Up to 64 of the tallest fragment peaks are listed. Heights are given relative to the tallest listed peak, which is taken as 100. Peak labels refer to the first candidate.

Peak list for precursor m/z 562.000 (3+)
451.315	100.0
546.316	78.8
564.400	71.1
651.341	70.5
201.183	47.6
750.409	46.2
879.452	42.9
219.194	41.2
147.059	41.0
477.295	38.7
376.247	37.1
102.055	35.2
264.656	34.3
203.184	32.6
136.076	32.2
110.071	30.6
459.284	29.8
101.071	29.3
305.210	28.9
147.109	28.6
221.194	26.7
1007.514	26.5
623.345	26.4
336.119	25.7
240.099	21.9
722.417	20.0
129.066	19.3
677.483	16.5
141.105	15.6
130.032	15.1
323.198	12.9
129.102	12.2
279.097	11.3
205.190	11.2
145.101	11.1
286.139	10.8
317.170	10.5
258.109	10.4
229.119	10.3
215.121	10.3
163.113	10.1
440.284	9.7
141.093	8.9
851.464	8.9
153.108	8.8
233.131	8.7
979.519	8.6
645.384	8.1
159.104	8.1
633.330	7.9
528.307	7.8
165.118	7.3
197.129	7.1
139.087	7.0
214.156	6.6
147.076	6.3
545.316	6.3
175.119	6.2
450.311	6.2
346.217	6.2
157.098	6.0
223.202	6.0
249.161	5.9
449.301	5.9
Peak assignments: 101.071 = imm(Q) | 102.055 = imm(E) | 305.210 = cleaved tag | 376.247 = b1 | 449.301 = a2 | 451.315 = y1 | 459.284 = b2-H2O | 477.295 = b2 | 564.400 = y2 | 623.345 = a3 | 633.330 = b3-H2O | 651.341 = b3 | 677.483 = y3 | 722.417 = a4 | 750.409 = b4 | 879.452 = b5 | 979.519 = a6 | 1007.514 = b6
Candidates:
1. [iTRAQ8plex]-ATC[Propionamide]VEQILK[iTRAQ8plex] (prob. 90%)
Modified residues: an iTRAQ 8-plex tag on the N-terminus, propionamide on C3 and an iTRAQ 8-plex tag on K9; Molecular formula: C60[13C]14H130N18[15N]2O21S; Explained intensity: 46%; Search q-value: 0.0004

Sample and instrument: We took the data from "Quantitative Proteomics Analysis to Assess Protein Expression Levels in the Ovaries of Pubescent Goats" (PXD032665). Species sampled: Capra hircus. Digestion of the proteins employed trypsin. Note that the instrument was Q Exactive HF.